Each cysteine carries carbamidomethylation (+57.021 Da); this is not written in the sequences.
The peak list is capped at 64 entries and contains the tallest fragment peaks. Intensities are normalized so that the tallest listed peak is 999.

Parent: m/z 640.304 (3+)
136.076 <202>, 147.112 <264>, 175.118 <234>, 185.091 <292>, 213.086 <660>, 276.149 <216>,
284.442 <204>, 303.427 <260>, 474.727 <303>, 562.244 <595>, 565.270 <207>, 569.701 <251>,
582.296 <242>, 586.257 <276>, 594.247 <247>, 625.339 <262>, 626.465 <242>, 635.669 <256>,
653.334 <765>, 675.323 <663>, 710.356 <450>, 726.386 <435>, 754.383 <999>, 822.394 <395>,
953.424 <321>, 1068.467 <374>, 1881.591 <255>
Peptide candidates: {"ERAPAGATPDMFLDENGK": "99%"}
Modified residues: none; Formula: C81H127N23O29S; Protein match: Glutathione hydrolase proenzyme (BATR1942_07295, A0ABM5LWZ3); Measured neutral mass: 1917.890 Da
Assignments:
  147.112 y1
  185.091 internal PD-28
  213.086 internal PD
  474.727 b10-18^2+
  562.244 y5
  565.270 b6-17
  582.296 b6
  625.339 a7
  653.334 b7
  675.323 y6
  726.386 a8
  754.383 b8
  822.394 y7
  953.424 y8
  1068.467 y9

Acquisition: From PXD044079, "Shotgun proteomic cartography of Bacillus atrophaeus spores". The sample was obtained from Bacillus atrophaeus ATCC 9372. The digestion used trypsin. Mass spectrometer used: Q Exactive HF.